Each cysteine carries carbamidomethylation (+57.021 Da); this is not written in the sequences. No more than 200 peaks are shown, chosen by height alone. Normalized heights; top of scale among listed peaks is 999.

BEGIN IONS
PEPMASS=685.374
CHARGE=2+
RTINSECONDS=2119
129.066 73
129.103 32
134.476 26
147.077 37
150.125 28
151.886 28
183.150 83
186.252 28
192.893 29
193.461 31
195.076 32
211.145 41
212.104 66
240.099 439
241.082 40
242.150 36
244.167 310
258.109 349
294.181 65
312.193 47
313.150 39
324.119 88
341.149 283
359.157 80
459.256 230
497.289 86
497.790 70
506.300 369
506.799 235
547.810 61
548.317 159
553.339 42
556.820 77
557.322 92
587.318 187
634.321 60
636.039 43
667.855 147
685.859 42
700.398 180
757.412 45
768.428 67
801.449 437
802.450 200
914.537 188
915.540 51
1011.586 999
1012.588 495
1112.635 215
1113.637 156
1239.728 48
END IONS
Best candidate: EQTPLTLQSQPK (0.99)
PTMs: none | Formula: C59H100N16O21 | Monoisotopic mass: 1368.7249 Da | Share of listed intensity explained: 85% | Backbone bonds with an ion: 8 of 11 | Protein: Zinc finger and SCAN domain-containing protein 9 (ZSCAN9, O15535)
Identified fragments: y2 = 244.17; y4 = 459.26; y5 = 587.32; y6 = 700.40; y7 = 801.45; y8 = 914.54; y9 = 1011.59; y9++ = 506.30; y10 = 1112.64; y10++ = 556.82; b2 = 258.11; b3 = 359.16; y1-H2O = 129.10; y9-H2O++ = 497.29; y10-H2O++ = 547.81; b2-H2O = 240.10; b2-NH3 = 241.08; b3-H2O = 341.15; internal PL-CO = 183.15; internal PL = 211.15; internal LQ = 242.15; internal TPL-H2O = 294.18; internal TPL = 312.19; internal SQP = 313.15; internal PLTLQ = 553.34; y9-H2O++ M+1 = 497.79; y9++ M+1 = 506.80; y10++ M+1 = 557.32; y7 M+1 = 802.45; y8 M+1 = 915.54; y9 M+1 = 1012.59; y10 M+1 = 1113.64

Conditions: organism=Homo sapiens. Fragmentation type: HCD.